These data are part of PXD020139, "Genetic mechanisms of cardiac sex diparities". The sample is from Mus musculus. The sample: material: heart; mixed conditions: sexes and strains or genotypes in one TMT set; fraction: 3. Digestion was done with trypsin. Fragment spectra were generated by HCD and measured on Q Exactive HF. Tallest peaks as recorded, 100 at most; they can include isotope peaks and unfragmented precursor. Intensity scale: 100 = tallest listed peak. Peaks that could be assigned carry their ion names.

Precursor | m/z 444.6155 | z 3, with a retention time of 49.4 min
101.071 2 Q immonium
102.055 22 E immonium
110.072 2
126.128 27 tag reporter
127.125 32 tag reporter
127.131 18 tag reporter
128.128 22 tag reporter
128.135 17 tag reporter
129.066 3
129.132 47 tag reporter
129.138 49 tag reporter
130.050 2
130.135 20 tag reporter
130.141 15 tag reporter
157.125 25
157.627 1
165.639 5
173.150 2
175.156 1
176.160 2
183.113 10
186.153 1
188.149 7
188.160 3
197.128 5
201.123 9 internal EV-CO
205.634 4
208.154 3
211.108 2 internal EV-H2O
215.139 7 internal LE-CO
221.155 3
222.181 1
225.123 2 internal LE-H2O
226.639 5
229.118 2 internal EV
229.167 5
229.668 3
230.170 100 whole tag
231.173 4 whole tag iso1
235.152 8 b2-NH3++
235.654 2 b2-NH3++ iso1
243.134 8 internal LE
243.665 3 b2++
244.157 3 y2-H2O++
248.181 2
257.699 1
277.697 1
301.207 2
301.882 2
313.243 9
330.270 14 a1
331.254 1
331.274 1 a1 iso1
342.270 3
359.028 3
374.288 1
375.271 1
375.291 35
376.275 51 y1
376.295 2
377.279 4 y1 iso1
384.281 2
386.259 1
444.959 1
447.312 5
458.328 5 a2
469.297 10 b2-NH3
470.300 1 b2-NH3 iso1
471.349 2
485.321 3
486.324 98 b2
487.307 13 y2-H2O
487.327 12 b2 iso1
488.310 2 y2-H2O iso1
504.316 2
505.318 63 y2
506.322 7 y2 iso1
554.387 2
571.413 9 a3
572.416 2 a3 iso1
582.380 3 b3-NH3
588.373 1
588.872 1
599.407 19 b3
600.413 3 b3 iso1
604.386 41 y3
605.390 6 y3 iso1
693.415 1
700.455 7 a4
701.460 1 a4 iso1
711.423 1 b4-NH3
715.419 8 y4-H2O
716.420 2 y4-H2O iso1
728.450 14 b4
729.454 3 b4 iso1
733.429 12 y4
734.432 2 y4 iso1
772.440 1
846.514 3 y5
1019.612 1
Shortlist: {"K[TMT6plex]QLEVEK[TMT6plex]": "possible, 50%", "[TMT6plex]-KQLEVEK[TMT6plex]": "unlikely, 25%"}
Too few site-determining ions to place the modification firmly.
Observed mass: 1330.825 Da